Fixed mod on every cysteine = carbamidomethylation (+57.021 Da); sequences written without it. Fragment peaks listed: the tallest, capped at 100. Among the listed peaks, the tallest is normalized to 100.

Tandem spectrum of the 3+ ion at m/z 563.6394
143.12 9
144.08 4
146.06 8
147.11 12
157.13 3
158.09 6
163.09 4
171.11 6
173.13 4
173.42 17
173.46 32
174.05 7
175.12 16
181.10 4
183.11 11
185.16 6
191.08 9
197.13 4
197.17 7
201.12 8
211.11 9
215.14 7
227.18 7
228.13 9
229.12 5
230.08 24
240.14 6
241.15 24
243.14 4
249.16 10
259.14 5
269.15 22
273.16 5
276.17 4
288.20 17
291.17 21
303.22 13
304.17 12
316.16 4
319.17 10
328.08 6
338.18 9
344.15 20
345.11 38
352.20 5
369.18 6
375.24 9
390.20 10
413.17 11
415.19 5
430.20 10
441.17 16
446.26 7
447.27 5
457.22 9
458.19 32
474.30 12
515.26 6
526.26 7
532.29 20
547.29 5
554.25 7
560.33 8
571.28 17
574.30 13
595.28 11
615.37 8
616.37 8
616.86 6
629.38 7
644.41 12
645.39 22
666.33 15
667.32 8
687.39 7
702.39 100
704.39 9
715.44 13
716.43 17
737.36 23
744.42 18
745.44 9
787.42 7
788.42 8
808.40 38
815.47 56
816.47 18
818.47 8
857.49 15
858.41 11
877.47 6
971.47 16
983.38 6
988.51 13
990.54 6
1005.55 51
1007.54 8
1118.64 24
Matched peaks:
147.11  y1 +K
303.22  y2 +R
532.29  y4 +ND
702.39  y6 +GI
815.47  y7 +I
1005.55  y8 +W(+3.99)
1118.64  y9 +I
616.37  y10++ +I
788.42  y13++ +NDD
228.13  b2 +IN
458.19  b4 +DD
571.28  b5 +I
515.26  y4-NH3
988.51  y8-NH3
211.11  b2-NH3
441.17  b4-NH3
554.25  b5-NH3
666.33  b6-H2O
667.32  b6-NH3
430.20  a4
344.15  int. DDI
345.11  int. NDD
Possible sequences:
- INDDIIW(+3.99)IGINDRK (prob. 0.90)
Modified residues: oxidation to kynurenine on W7 | Precursor error: +4.2 ppm | Intensity explained: 39% | Bond coverage: 10 of 13 | Protein match: Metallo-beta-lactamase domain protein (fprA, D5RFV7) | Position in protein: 7-20 | Precursor neutral mass: 1687.896 Da

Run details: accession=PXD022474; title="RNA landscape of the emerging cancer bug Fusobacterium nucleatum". Sample organism: Fusobacterium nucleatum subsp. nucleatum ATCC 23726. Recorded for this sample: strain: ATCC 23726. The proteins underwent trypsin digestion. Measured on Orbitrap Fusion (HCD).